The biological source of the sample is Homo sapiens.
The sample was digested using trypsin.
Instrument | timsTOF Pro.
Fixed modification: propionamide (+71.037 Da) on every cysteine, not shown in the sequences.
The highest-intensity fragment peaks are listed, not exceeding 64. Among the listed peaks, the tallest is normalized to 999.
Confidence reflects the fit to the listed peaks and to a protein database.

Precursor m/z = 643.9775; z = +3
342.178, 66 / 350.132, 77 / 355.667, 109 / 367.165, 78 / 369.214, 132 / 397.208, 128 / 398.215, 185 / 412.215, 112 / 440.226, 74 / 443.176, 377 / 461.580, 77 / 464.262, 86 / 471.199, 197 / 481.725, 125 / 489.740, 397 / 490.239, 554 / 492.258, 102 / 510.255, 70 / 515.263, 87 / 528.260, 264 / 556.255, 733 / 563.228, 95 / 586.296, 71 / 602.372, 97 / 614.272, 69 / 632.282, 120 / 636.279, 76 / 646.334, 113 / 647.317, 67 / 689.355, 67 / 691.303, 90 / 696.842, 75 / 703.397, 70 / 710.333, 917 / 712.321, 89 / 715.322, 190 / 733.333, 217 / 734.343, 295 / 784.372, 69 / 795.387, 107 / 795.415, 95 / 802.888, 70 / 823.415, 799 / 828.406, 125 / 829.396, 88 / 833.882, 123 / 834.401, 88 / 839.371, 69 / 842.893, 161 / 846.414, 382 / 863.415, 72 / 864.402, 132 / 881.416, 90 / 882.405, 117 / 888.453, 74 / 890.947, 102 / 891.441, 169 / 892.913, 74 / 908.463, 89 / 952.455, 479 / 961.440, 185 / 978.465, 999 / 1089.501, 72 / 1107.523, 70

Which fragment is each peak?
978.465 is y8; 710.333 is b7; 823.415 is b8; 556.255 is b5; 952.455 is b9; 489.740 is y8++; 846.414 is y15++; 443.176 is b4; 734.343 is y6; 528.260 is a5; 733.333 is internal-PFSHYT; 961.440 is y8-NH3; 842.893 is b15++; 864.402 is y7-NH3; 397.208 is internal-PGLE; 833.882 is b15-H2O++; 632.282 is internal-PFSHY; 646.334 is b7-CH4SO; 412.215 is b8++; 355.667 is b7++; 492.258 is b5-CH4SO; 795.415 is a8; 881.416 is y7; 515.263 is internal-HYTL; 888.453 is b9-CH4SO; 1089.501 is y9-H2O; 863.415 is y7-H2O; 510.255 is y4; 1107.523 is y9; 647.317 is y5

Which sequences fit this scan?
1. THGM(ox)LPGLEPFSHYTLN (very strong)

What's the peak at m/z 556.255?
The peak at m/z 556.255 is b5: the first 5 residues (THGML), charge 1+.